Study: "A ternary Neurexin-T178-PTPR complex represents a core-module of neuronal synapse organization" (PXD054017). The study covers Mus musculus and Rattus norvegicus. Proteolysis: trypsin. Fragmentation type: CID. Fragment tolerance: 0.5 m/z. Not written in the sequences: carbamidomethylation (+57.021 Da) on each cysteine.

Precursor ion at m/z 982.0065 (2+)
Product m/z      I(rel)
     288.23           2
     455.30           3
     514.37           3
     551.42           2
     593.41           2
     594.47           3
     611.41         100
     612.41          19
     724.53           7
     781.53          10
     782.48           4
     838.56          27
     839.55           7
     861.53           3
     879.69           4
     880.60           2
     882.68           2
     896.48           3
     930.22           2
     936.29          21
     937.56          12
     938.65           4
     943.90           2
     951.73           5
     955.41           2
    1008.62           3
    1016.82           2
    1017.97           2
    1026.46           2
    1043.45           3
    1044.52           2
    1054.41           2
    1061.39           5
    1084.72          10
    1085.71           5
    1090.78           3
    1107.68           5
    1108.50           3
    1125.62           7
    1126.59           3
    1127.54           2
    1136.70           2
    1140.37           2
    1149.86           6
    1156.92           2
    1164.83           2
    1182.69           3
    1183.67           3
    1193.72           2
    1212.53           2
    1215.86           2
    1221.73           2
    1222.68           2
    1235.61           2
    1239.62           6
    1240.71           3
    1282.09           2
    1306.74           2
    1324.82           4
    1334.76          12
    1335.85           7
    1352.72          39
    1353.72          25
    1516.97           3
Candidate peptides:
1. (fo)-DMTVFSGLFVGGLPPELR, probability 45%
2. DMTVFS(fo)GLFVGGLPPELR, probability 35%
3. DMT(fo)VFSGLFVGGLPPELR, probability 5%
4. none of these, probability 15%
Measured neutral mass: 1961.998 Da
What each peak is (first sequence):
* 288.23 = y2
* 514.37 = y4
* 593.41 = y5-H2O
* 611.41 = y5
* 612.41 = y5 13C
* 724.53 = y6
* 781.53 = y7
* 782.48 = y7 13C
* 838.56 = y8
* 839.55 = y8 13C
* 861.53 = b8-H2O
* 937.56 = y9
* 938.65 = y9 13C
* 1008.62 = b9-H2O
* 1084.72 = y10
* 1085.71 = y10 13C
* 1107.68 = b10-H2O
* 1108.50 = b10-H2O 13C
* 1125.62 = b10
* 1126.59 = b10 13C
* 1182.69 = b11
* 1183.67 = b11 13C
* 1239.62 = b12
* 1240.71 = b12 13C
* 1334.76 = b13-H2O
* 1335.85 = b13-H2O 13C
* 1352.72 = b13
* 1353.72 = b13 13C